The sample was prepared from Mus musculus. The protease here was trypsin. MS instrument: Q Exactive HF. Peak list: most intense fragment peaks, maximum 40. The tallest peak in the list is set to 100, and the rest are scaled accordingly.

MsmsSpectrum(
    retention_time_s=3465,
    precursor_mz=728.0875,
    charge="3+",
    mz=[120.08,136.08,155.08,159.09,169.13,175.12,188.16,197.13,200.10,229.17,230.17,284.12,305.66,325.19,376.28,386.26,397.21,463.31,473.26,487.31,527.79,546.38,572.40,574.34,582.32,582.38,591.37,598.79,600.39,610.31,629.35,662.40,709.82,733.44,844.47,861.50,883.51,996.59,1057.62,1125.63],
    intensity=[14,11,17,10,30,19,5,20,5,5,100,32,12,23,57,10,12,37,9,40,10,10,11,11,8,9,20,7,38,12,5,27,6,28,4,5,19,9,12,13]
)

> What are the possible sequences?
EK[TMT6plex]LPGELEPVQAAQSK[TMT6plex]
Estimated probability: 99%

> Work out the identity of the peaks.
376.28: y1 | 463.31: y2 | 591.37: y3 | 662.40: y4 | 733.44: y5 | 861.50: y6 | 1057.62: y8 | 487.31: b2 | 600.39: b3 | 883.51: b6 | 996.59: b7 | 1125.63: b8 | 574.34: y3-NH3 | 844.47: y6-NH3 | 582.38: b3-H2O | 572.40: a3 | 155.08: internal PG | 169.13: internal PV-CO | 197.13: internal PV | 200.10: internal QA | 284.12: internal PGE | 325.19: internal PVQ | 397.21: internal LPGE | 230.17: cleaved tag

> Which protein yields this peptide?
Eukaryotic translation initiation factor 3 subunit G (Eif3g, Q9Z1D1), residues 194 to 209.

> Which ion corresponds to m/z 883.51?
Ion b6 is the peak at m/z 883.51: the first 6 residues (EKLPGE), charge 1+.

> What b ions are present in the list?
b2, b3, b6, b7 and b8.